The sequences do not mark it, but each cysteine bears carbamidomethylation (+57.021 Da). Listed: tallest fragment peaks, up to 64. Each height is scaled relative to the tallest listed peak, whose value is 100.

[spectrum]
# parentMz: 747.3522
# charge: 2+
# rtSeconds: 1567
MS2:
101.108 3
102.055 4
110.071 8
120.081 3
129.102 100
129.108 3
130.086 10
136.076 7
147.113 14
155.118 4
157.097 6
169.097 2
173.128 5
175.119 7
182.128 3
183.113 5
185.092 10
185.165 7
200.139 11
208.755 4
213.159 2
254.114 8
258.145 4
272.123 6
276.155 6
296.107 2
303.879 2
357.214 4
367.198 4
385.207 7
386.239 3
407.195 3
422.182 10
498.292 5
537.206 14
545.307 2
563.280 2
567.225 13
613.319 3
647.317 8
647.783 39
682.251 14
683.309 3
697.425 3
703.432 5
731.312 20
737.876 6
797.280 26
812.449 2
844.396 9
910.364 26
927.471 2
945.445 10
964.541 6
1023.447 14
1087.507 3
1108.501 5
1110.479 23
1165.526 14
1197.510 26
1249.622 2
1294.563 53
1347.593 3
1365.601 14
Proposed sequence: KAPSSLIDDCMEK
Match probability: 0.99
Alternative assignments: nothing close
Molecular formula: C61H104N16O23S2
Backbone bonds with an ion: 12 of 12
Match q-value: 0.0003
Protein: TBC1 domain family member 4 (TBC1D4, O60343)
Residues: 216-228
Measured neutral mass: 1492.690 Da
Order taken from the database: none
Ions assigned:
ion	m/z
y1	147.113
y2	276.155
y3	407.195
y4	567.225
y5	682.251
y6	797.280
y7	910.364
y8	1023.447
y9	1110.479
y10	1197.510
y11	1294.563
y11^2+	647.783
y12	1365.601
y12^2+	683.309
b2	200.139
b7	697.425
b8	812.449
b9	927.471
b10	1087.507
b12	1347.593
y1-H2O	129.102
y1-NH3	130.086
y2-H2O	258.145
b2-H2O	182.128
b2-NH3	183.113
b4-NH3	367.198
a1	101.108
int(PS-CO)	157.097
int(AP)	169.097
int(PS)	185.092
int(PSS-H2O)	254.114
int(PSS)	272.123
int(PSSL)	385.207
int(PSSLI)	498.292
int(PSSLID)	613.319
immonium E	102.055

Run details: Sample species: Homo sapiens. Sample conditions: material: right atrium biopsy; clinical group: mitral valve regurgitation; fraction: 10. Cleaved with trypsin. The instrument was Q Exactive, and the fragmentation method was HCD.